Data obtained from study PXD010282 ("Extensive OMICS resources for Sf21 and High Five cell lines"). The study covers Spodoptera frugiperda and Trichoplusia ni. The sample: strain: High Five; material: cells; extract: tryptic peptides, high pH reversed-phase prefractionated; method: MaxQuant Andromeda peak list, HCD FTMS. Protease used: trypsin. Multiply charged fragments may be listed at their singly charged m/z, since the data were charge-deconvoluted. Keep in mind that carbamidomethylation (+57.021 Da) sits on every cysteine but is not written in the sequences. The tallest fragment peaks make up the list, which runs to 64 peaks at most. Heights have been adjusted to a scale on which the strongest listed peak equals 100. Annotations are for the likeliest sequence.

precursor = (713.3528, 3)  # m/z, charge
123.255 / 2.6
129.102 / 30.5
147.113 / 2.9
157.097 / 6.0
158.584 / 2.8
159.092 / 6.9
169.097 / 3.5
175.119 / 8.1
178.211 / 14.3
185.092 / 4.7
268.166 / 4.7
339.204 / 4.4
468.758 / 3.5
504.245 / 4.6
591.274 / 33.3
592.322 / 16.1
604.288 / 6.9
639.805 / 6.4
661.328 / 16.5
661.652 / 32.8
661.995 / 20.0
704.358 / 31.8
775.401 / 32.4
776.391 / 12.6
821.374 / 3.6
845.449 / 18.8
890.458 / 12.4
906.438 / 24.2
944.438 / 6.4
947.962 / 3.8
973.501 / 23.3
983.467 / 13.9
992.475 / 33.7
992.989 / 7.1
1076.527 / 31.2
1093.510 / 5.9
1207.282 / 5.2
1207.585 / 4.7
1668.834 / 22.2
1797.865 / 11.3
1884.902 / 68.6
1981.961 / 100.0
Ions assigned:
129.102  a2
157.097  b2
159.092  imm(W)
175.119  y1
185.092  int(PS)
504.245  y4
591.274  y5
639.805  y11++
661.328  y17+++
704.358  y6
775.401  y7
906.438  y8
1668.834  y14
1797.865  y15
1884.902  y16
1981.961  y17
Leading candidate: GVPSEHRPSVWMAISEAER (confidence 0.99)
Modifications: none; Theoretical neutral mass: 2137.0375 Da; Share of listed intensity explained: 58%; Backbone bonds with an ion: 11 of 18; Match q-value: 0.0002; Source protein: Growth hormone-regulated TBC protein 1 (LOC113492861, A0A7E5VDH9); Protein's organism: Trichoplusia ni; Observed mass: 2137.037 Da; Order taken from the database: G1-V2, H6-P8, S9-W11, E16-E18